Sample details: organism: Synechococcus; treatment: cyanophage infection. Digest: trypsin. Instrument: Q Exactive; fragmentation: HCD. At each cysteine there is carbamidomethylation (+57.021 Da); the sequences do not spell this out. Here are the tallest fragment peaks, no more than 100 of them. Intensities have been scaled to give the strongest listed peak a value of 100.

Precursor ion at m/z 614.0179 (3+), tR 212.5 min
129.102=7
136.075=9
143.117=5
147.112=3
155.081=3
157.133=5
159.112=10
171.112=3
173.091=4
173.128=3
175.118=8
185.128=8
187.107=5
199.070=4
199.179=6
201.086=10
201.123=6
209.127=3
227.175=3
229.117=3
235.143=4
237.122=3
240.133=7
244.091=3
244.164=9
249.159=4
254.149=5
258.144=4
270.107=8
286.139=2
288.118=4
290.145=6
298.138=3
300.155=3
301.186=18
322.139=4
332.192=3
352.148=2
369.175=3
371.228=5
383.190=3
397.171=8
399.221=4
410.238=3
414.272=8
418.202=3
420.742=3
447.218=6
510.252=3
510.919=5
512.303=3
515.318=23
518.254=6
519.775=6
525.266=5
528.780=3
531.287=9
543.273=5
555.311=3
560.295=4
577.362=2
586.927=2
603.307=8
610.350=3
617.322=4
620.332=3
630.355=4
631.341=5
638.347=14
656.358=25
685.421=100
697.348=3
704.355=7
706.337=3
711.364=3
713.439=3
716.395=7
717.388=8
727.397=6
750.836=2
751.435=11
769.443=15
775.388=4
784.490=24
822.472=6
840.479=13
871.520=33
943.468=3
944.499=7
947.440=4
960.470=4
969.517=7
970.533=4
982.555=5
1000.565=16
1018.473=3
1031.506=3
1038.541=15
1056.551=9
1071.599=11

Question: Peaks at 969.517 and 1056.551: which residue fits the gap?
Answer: They sit 87.034 apart, and that matches serine (S) (residue mass 87.032).

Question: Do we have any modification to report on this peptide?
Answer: None to report.

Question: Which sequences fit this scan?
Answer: EKGIDILAESVAVTLGPK (prob. 99%)

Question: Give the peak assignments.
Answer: {"y7": 685.421, "y9": 871.520, "b6": 656.358, "y8": 784.490, "y5": 515.318, "y3": 301.186, "y10": 1000.565, "b7": 769.443, "b10-H2O": 1038.541, "b6-H2O": 638.347, "b8": 840.479, "y11": 1071.599, "b7-H2O": 751.435, "int SV-CO": 159.112, "int AE": 201.086, "b10": 1056.551, "y2": 244.164, "int AES-H2O": 270.107, "int LA": 185.128, "y4": 414.272, "b2-H2O": 240.133, "b9": 969.517, "y1-H2O": 129.102, "b8-H2O": 822.472, "int IL-CO": 199.179, "b10-H2O^2": 519.775, "int VT": 201.123, "int LA-CO": 157.133, "b5-H2O": 525.266, "int SV": 187.107, "int VAVT": 371.228, "b5": 543.273, "int GI-CO": 143.117, "y10-H2O": 982.555, "int AE-CO": 173.091, "b2": 258.144, "y5-H2O^2": 249.159, "int GIDI": 399.221, "int AES": 288.118, "b4-H2O": 410.238, "int GI": 171.112, "b10^2": 528.780, "y1": 147.112, "int IL": 227.175, "b3-NH3": 298.138, "int ID": 229.117, "b8^2": 420.742, "int VT-CO": 173.128, "int GP": 155.081, "int GID": 286.139}

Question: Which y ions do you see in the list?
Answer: y1, y2, y3, y4, y5, y7, y8, y9, y10 and y11.